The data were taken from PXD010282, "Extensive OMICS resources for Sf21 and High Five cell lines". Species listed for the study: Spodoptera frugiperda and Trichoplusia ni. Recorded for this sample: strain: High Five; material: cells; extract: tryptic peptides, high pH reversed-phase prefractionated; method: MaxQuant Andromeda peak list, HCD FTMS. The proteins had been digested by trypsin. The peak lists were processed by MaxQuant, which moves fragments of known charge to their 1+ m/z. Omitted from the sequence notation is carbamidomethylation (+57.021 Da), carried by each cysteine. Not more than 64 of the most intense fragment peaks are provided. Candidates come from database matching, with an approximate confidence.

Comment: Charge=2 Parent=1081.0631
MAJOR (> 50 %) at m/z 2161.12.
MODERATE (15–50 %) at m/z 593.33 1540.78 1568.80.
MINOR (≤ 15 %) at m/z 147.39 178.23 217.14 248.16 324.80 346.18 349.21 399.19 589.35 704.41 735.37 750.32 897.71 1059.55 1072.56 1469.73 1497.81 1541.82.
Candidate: TPAELEEERPFLGVPFTTK, probability 90%
PTMs: none; Elemental formula: C99H153N23O31; Calculated monoisotopic mass: 2160.1103 Da; Mass error: +0.6 ppm; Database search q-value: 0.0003; From protein: Fatty-acid amide hydrolase 2-B (LOC113492604, A0A7E5VCC2); Residues: 116-134; Protein's organism: Trichoplusia ni; Precursor neutral mass: 2160.112 Da
Peaks accounted for: {"y2": 248.16, "PFT internal": 346.18, "y3": 349.21, "b4": 399.19, "y5": 593.33, "b13++": 735.37, "precursor-NH3++": 1072.56, "b13": 1469.73, "b14": 1568.80, "precursor": 2161.12}